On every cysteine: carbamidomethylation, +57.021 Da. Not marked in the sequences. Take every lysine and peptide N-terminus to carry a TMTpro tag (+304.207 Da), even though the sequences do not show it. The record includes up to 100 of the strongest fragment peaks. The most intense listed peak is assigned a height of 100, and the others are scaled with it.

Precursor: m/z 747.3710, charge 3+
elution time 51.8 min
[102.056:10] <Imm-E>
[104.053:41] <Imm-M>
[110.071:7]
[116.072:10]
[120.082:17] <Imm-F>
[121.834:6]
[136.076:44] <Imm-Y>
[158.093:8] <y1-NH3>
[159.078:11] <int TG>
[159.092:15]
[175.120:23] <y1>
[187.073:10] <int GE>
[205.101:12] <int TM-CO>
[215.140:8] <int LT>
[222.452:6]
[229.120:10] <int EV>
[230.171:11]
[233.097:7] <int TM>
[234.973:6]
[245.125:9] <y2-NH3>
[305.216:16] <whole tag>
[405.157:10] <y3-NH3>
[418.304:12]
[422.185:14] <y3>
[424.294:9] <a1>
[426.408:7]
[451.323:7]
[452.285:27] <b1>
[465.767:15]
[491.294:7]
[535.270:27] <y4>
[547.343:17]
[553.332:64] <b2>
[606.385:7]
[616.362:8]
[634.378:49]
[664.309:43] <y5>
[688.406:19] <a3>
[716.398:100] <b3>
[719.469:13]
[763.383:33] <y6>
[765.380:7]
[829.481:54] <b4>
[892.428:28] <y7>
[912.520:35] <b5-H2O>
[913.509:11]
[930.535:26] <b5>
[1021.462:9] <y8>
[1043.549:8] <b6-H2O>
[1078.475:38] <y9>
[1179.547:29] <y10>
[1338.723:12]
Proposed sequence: FTYLTMTGEEVELCSR
Certainty: 0.99
Alternative assignments: none
Theoretical neutral mass: 2239.0825 Da | Intensity explained: 77% | Bonds covered: 14 of 15 | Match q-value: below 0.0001 | Taxon: Mus musculus | Neutral mass: 2239.091 Da

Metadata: The sample was taken from Mus musculus. Chronic restraint stress was used to model depression in mice, and proteins of the medial prefrontal cortex were compared between stressed and control mice by TMT-labelled quantitative proteomics. Differential proteins were analysed for functional enrichment, pointing to synaptic function, autophagy and Wnt2b/beta-catenin signalling. Sample details: material: medial prefrontal cortex. The proteins underwent trypsin digestion. MS used: Orbitrap Fusion Lumos.